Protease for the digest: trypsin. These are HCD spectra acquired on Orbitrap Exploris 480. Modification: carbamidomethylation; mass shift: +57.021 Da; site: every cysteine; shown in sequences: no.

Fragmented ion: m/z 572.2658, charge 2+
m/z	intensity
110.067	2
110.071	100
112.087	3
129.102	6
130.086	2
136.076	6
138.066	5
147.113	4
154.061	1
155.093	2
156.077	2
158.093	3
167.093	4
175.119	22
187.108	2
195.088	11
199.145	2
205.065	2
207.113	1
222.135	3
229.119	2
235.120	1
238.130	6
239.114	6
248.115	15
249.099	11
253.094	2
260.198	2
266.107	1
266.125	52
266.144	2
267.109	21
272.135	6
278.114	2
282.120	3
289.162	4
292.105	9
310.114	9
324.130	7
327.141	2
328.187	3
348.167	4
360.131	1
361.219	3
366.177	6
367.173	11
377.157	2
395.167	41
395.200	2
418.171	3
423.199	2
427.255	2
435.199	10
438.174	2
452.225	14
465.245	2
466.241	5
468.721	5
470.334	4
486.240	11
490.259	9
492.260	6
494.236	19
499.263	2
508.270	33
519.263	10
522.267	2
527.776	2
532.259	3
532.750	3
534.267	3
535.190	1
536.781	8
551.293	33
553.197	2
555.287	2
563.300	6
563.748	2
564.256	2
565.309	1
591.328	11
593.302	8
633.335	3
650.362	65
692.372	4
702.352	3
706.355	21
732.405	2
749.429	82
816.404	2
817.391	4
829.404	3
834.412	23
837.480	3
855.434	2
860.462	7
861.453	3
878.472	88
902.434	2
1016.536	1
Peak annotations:
| m/z | ion |
|---|---|
| 175.119 | y(1) +R |
| 361.219 | y(3) +SV |
| 492.260 | y(4) +M |
| 591.328 | y(5) +V |
| 706.355 | y(6) +D |
| 834.412 | y(7) +Q |
| 486.240 | y(8)^2 +H |
| 310.114 | b(3) +GDH |
| 438.174 | b(4) +Q |
| 553.197 | b(5) +D |
| 158.093 | y(1)-NH3 |
| 816.404 | y(7)-H2O |
| 817.391 | y(7)-NH3 |
| 292.105 | b(3)-H2O |
| 535.190 | b(5)-H2O |
| 282.120 | a(3) |
| 563.748 | precursor-NH3^2 |
| 110.071 | imm(H) |
| 112.087 | imm(R-NH3) |
Best match: GDHQDVMSVR, 0.99
PTMs: none | Calculated monoisotopic mass: 1142.5139 Da | Matched intensity: 24% | Protein: Pyruvate:ferredoxin oxidoreductase (nifJ, A0A857DFJ8) | Organism: Dehalobacter restrictus | Stretches of unproven order: G1-D2, S8-V9